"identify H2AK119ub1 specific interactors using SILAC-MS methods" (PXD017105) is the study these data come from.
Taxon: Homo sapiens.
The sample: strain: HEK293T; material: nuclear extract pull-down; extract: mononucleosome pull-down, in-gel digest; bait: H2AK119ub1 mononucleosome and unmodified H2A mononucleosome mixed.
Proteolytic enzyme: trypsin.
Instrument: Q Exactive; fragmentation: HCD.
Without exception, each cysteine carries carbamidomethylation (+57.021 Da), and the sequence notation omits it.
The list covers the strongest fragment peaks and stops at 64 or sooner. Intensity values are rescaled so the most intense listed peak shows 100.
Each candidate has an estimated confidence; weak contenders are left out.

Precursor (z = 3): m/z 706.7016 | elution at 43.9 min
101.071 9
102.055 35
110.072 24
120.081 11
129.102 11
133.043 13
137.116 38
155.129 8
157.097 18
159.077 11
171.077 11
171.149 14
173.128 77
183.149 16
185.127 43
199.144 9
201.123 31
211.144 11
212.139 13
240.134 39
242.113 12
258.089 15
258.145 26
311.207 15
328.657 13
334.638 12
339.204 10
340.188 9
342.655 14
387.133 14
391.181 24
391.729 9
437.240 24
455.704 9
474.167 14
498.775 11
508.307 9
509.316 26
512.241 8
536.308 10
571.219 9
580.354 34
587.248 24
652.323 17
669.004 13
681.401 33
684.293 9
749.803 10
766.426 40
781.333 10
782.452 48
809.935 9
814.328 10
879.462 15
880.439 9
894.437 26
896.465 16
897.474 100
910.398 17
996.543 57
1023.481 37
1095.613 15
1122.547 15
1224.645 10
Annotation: y8 = 897.474; y9 = 996.543; y7 = 782.452; y1 = 185.127; y14 2+ = 766.426; b9 = 1023.481; imm(E) = 102.055; y5 = 580.354; y6 = 681.401; b8 = 894.437; y4 = 509.316; b5 = 587.248; int(PPLE) = 437.240; a2 = 183.149; y10 = 1095.613; b10 = 1122.547; int(PC) = 258.089; y8-H2O = 879.462; int(PCE) = 387.133; int(VV-CO) = 171.149; int(PCES) = 474.167; imm(C(cam)) = 133.043; y18 3+ = 669.004; b2 = 211.144; int(AS) = 159.077; y9 2+ = 498.775; y11 = 1224.645; int(PPLEV) = 536.308; y7 2+ = 391.729; int(PLE) = 340.188; int(VV) = 199.144; int(PCESP) = 571.219; y15 2+ = 809.935; y8-NH3 = 880.439
Potential peptides:
#1 IPCESPPLEVVDTTASTK[+8.0142]R[+10.0083] (98%)
PTMs: a heavy SILAC label on K18 and a heavy SILAC label on R19
Elemental formula: C77[13C]12H150N18[15N]6O32S
Monoisotopic mass: 2117.0793 Da
Share of listed intensity explained: 59%
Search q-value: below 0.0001
Taxon: Homo sapiens
Neutral mass: 2117.083 Da